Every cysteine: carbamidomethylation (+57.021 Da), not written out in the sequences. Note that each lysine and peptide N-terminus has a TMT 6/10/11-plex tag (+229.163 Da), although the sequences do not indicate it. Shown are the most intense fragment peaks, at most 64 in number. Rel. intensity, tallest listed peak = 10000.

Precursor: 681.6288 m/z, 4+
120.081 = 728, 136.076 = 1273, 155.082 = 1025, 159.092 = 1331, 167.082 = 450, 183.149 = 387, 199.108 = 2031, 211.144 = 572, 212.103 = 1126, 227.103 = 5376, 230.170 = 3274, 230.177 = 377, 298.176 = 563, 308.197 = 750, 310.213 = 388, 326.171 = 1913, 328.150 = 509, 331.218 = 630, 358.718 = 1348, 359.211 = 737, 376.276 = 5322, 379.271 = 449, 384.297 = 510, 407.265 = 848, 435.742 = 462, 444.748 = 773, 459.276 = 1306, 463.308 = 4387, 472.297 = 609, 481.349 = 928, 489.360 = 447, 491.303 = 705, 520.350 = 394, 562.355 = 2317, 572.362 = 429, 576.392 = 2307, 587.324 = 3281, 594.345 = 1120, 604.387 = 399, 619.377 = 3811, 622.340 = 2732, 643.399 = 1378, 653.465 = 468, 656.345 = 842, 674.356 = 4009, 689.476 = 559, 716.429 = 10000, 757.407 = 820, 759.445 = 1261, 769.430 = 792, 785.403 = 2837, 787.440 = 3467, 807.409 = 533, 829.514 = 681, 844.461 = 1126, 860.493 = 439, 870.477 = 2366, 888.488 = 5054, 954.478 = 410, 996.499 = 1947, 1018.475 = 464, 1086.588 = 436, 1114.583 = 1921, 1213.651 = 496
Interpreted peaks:
mz,ion
376.276,y1 +K
463.308,y2 +S
576.392,y3 +I
689.476,y4 +L
331.218,b1 +T
459.276,b3 +AG
622.340,b4 +Y
785.403,b5 +Y
996.499,b7 +PN
594.345,a4
757.407,a5
308.197,internal-PPL
310.213,internal-PLV
407.265,internal-PPLV
520.350,internal-PPLVL
136.076,imm(Y)
230.170,tag ion
ID: TAGYYPNPPLVLSSDETLISK [probable]
Modifications: only the fixed ones; Molecular formula: C119[13C]8H201N25[15N]2O38; Precursor error: +1.0 ppm; Matched intensity: 31%; Protein match: 5'-nucleotidase domain-containing protein 1 (NT5DC1, Q5TFE4); Organism: Homo sapiens; Measured neutral mass: 2722.486 Da; Order not fixed by the main ion series: A2-G3, P6-N7, P8-T17
Likely co-fragmented peptide: ELDSITPEVLPGWK (3+, m/z 681.39): b2 472.297, y2 562.355, b3 587.324, y3 619.377, b4 674.356, y4 716.429, b5 787.440, y5 829.514, b6 888.488, b8 1114.583, b9 1213.651

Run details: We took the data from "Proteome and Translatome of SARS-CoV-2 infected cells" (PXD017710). The analysed material came from Homo sapiens. Digestion: trypsin. Acquisition: HCD on Q Exactive HF.